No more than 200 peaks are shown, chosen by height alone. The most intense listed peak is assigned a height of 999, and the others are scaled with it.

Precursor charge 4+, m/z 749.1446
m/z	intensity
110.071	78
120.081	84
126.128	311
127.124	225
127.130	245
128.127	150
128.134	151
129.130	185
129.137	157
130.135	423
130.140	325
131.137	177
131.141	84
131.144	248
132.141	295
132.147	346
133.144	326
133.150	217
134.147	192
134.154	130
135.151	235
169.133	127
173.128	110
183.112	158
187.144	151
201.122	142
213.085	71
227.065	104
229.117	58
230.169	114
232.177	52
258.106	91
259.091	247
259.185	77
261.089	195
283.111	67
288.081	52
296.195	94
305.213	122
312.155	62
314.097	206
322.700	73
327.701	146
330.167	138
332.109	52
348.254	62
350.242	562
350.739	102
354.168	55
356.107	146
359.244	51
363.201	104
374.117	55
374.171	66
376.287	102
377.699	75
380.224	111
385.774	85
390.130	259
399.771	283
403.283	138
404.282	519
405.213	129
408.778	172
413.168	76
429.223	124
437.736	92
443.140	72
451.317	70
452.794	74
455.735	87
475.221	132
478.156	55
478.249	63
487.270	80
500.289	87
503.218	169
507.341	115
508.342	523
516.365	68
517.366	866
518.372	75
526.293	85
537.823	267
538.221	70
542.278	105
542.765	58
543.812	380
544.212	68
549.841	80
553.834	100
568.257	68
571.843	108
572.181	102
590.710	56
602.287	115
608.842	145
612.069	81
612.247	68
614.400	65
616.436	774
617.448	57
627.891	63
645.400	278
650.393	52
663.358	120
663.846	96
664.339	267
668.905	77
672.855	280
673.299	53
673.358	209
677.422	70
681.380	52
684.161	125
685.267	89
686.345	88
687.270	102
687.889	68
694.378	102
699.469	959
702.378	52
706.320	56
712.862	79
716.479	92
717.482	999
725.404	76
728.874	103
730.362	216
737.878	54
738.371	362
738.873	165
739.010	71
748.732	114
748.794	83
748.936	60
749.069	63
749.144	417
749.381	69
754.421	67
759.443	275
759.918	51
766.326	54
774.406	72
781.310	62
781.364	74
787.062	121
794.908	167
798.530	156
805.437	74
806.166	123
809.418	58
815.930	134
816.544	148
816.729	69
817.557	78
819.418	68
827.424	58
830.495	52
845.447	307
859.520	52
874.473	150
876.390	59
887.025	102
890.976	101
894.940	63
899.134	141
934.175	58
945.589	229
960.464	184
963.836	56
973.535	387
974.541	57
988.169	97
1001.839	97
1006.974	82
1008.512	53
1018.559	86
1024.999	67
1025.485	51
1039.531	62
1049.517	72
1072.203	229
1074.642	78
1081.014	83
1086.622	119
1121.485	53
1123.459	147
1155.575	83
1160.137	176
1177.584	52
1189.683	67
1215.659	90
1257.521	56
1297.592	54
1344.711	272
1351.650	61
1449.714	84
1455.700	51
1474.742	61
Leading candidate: [+304.2071]-VLVTVEEDDTIMEELVDNHGK[+304.2071], near certain, 99%
Modifications: a TMTpro tag on the N-terminus and a TMTpro tag on K21
Formula: C117[13C]14H215N27[15N]4O45S
Calculated monoisotopic mass: 2992.5560 Da
Precursor error: -2.2 ppm
Bonds covered: 20 of 20
Taxon: Homo sapiens
Fragment ions:
mz,ion
110.07,immonium H
126.13,reporter
127.12,reporter
127.13,reporter
128.13,reporter
128.13,reporter
129.13,reporter
129.14,reporter
130.14,reporter
130.14,reporter
131.14,reporter
131.14,reporter
131.14,reporter
132.14,reporter
132.15,reporter
133.14,reporter
133.15,reporter
134.15,reporter
134.15,reporter
135.15,reporter
173.13,int VT-CO
183.11,int VT-H2O
201.12,int VT
229.12,int VE
259.09,int EE
261.09,int ME
305.21,cleaved tag
312.16,int TVE-H2O
314.10,int DDT-H2O
330.17,int TVE
332.11,int DDT
356.11,int EED-H2O
374.12,int EED
374.17,int IME
376.29,a1
380.22,y4++
390.13,int MEE
404.28,b1
429.22,y5-NH3++
437.74,y5++
451.32,y1
475.22,int TIME
487.27,y6++
503.22,int IMEE
508.34,y2
517.37,b2
518.37,b2 13C
543.81,y7++
616.44,b3
645.40,y3
663.85,y9-H2O++
664.34,y9-NH3++
672.86,y9++
673.36,y9++ 13C
699.47,b4-H2O
717.48,b4
738.37,y10++
738.87,y10++ 13C
749.14,prec++++
759.44,y4
794.91,y11++
798.53,b5-H2O
816.54,b5
845.45,y12++
874.47,y5
945.59,b6
960.46,y14++
973.54,y6
974.54,y6 13C
1025.00,y15++
1074.64,b7
1081.01,y16-NH3++
1086.62,y7
1189.68,b8
1215.66,y8
1344.71,y9

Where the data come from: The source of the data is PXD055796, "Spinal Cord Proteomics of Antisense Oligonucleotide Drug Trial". This sample is of Homo sapiens origin. Protease used: trypsin. The instrument in this experiment was Orbitrap Astral; ions were fragmented by HCD.